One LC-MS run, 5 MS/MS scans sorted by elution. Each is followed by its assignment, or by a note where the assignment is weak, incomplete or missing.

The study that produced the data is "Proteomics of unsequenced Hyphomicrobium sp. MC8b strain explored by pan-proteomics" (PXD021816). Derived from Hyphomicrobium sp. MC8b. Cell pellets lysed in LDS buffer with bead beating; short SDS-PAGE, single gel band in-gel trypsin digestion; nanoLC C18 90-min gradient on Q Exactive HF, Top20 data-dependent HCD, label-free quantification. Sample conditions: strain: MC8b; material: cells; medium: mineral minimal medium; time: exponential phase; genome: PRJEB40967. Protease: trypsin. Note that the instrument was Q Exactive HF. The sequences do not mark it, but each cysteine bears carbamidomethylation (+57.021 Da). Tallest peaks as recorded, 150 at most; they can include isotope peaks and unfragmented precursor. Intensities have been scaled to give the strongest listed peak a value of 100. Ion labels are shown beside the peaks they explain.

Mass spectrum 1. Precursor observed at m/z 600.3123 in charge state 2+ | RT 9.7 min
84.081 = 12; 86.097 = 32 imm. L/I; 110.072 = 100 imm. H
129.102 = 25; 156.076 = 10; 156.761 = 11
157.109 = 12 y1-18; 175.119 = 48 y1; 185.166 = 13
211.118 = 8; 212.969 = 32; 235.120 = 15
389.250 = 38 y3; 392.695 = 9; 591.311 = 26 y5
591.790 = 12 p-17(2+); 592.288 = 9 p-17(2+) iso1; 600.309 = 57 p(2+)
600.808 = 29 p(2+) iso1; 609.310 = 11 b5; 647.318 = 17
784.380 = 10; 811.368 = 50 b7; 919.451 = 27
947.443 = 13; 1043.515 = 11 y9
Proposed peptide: RHISDSDITR
ID confidence: 70%
Could also be: anything else [30%]

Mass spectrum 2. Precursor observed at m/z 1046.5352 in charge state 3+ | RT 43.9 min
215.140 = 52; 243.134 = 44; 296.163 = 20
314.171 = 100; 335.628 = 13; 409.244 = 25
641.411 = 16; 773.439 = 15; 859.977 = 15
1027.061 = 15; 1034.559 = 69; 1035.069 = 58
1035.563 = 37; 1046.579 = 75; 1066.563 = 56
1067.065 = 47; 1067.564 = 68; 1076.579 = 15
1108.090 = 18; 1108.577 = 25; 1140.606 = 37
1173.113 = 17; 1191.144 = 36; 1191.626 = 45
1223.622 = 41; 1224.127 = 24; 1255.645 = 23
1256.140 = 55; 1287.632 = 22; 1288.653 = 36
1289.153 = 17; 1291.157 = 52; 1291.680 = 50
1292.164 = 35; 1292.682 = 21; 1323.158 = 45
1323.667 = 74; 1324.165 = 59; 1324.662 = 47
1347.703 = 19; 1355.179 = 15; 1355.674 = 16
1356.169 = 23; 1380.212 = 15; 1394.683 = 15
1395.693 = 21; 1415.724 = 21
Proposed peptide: unidentified

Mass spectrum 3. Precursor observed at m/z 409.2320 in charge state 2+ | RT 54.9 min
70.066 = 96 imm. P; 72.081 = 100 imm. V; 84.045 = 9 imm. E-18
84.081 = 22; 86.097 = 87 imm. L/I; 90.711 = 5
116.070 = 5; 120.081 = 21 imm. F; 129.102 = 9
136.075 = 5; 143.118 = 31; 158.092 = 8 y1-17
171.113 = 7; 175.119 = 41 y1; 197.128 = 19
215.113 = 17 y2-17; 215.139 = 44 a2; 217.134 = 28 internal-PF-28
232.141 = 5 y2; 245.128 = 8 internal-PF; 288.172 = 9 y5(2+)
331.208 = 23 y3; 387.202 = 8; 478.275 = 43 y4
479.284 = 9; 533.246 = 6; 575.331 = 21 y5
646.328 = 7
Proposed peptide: ELPFVGR
ID confidence: 90%
Could also be: n/a

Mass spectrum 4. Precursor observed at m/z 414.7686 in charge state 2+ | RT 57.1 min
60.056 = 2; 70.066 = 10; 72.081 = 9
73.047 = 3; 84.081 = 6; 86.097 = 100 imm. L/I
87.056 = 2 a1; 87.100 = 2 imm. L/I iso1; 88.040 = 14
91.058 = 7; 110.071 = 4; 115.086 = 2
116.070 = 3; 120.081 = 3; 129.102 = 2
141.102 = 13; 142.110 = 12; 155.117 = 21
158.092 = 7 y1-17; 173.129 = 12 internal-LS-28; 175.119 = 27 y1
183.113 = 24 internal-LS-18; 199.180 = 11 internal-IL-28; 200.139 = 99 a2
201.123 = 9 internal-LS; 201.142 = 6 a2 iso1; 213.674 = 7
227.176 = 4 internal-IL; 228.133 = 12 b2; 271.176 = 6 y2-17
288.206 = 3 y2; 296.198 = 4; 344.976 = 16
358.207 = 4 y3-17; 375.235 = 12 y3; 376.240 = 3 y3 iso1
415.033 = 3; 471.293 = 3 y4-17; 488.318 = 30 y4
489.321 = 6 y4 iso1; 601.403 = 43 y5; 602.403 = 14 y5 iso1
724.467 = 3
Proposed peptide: NILLSIR
ID confidence: 90%
Could also be: n/a

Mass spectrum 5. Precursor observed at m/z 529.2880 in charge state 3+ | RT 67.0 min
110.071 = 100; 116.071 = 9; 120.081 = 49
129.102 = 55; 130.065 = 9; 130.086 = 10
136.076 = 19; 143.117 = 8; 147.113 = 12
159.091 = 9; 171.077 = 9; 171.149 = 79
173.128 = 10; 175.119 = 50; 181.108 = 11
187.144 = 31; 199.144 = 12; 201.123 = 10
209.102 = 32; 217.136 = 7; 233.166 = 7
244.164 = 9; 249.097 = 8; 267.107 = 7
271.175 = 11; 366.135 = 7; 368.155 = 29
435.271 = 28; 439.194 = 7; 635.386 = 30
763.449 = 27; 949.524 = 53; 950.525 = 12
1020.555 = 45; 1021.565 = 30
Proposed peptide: unidentified